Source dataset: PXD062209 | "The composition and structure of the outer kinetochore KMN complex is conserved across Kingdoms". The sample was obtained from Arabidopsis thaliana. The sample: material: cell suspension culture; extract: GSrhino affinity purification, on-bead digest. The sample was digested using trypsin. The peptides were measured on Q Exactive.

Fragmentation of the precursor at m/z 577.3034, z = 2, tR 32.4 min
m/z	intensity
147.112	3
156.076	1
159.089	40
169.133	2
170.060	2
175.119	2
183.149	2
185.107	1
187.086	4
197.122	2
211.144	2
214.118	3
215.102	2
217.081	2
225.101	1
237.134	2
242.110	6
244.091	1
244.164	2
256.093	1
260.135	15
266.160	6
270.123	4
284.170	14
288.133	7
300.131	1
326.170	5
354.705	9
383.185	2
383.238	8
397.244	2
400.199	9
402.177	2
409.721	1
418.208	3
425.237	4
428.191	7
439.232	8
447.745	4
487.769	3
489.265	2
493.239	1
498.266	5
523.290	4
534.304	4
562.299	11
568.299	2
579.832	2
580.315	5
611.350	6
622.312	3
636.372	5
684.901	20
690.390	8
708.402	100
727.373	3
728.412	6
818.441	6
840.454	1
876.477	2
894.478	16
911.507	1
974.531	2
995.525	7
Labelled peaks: {"y1 +K": 147.112, "y2 +H": 284.170, "y3 +V": 383.238, "y4 +D": 498.266, "y5 +L": 611.350, "y6 +P": 708.402, "y6^2": 354.705, "y7 +W": 894.478, "y7^2": 447.745, "y8 +T": 995.525, "y2-18": 266.160, "y6-18": 690.390, "y7-18": 876.477, "y7-17^2": 439.232, "y8-18^2": 489.265, "b3-18": 242.110, "b4-18": 428.191, "precursor-18^2": 568.299, "internal-PL-28": 183.149, "internal-PL": 211.144, "internal-DV": 215.102, "internal-VH": 237.134, "internal-TW-18": 270.123, "internal-TW": 288.133, "internal-PLD": 326.170, "internal-PLDV": 425.237, "internal-PLDVH": 562.299, "imm(W)": 159.089}
Candidate: SATWPLDVHK - 99%
Chemical formula: C53H80N14O15
Theoretical neutral mass: 1152.5928 Da
Error: -0.4 ppm
Explained intensity: 70%
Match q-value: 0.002
Measured neutral mass: 1152.592 Da
Residues the ladder does not order: S1-A2